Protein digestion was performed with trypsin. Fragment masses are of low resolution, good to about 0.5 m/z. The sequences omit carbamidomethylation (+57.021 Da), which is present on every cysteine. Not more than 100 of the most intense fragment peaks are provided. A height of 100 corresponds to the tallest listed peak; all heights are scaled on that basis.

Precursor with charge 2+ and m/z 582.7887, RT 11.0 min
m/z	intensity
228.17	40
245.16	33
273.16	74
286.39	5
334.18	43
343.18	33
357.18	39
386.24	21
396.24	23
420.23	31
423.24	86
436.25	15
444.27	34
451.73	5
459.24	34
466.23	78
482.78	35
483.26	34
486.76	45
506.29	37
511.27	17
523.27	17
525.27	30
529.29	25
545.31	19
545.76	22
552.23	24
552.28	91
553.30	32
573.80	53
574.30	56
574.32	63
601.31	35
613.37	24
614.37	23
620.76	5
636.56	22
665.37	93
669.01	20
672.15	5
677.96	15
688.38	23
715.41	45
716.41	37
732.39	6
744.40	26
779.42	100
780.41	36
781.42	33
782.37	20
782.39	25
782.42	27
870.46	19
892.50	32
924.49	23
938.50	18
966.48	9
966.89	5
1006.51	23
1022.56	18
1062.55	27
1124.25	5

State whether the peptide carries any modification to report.
Yes, this peptide has oxidation on M9.

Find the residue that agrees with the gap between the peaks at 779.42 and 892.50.
Here the gap is 113.08, a match for leucine or isoleucine (L/I) with its residue mass of 113.08.

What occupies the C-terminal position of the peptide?
Arginine [R].

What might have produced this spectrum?
SANLNLETM(ox)R (99%)

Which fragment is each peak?
245.16 → a3
273.16 → b3
386.24 → b4
423.24 → y3
552.28 → y4
553.30 → y4 M+1
573.80 → p-H2O++
613.37 → b6
665.37 → y5
779.42 → y6
780.41 → y6 M+1
892.50 → y7
1006.51 → y8

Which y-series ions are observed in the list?
y3, y4, y5, y6, y7 and y8.

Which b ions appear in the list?
b3, b4 and b6.